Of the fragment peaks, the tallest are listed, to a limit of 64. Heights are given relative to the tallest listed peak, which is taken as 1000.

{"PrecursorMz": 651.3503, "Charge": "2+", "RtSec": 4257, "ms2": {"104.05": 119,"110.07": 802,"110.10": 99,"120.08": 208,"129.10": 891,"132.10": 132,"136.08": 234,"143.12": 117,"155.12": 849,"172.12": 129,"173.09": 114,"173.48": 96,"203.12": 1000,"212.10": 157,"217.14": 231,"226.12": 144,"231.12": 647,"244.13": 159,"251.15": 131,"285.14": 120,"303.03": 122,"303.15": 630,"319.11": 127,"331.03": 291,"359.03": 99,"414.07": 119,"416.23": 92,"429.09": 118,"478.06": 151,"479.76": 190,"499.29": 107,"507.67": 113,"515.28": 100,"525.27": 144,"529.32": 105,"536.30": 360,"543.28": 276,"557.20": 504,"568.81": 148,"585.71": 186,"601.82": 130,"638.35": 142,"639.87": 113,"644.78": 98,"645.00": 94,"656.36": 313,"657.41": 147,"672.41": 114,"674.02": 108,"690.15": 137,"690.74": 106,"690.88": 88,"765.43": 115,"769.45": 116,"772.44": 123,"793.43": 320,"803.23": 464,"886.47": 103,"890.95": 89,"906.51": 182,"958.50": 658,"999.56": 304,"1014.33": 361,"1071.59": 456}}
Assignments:
m/z 303.15: y2
m/z 416.23: y3
m/z 529.32: y4
m/z 657.41: y5
m/z 772.44: y6
m/z 958.50: y8
m/z 479.76: y8^2
m/z 1071.59: y9
m/z 536.30: y9^2
m/z 601.82: y10^2
m/z 231.12: b2
m/z 886.47: b8
m/z 999.56: b9
m/z 568.81: b10^2
m/z 285.14: y2-18
m/z 203.12: a2
m/z 244.13: internal-DK
m/z 251.15: internal-IH
m/z 104.05: Imm-M
m/z 110.07: Imm-H
m/z 120.08: Imm-F
Likeliest peptide: VMIGEDKLIHF, confident
PTMs: none
Formula: C60H96N14O16S
Matched intensity: 44%
Bonds covered: 9 of 10
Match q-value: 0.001
Source protein: T-complex protein 1 subunit beta (CCT2, P78371)
Protein's organism: Homo sapiens
Residues whose order the peaks leave open: G4-E5

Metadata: The sample analysed here came from Homo sapiens. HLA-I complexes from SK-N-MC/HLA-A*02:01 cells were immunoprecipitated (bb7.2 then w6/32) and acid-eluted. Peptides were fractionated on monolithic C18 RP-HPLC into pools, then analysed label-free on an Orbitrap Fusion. Experimental condition: run type: fraction series; strain: SK-N-MC expressing HLA-A*02:01; material: cells; health: Ewing sarcoma; treatment: interferon gamma; dose: 100 IU/mL; time: 24 h; extract: HLA class I peptides (bb7.2 immunoprecipitation); fraction: 7. These peptides were analyzed without prior protease digestion. Instrument = Orbitrap Fusion; fragmentation = HCD.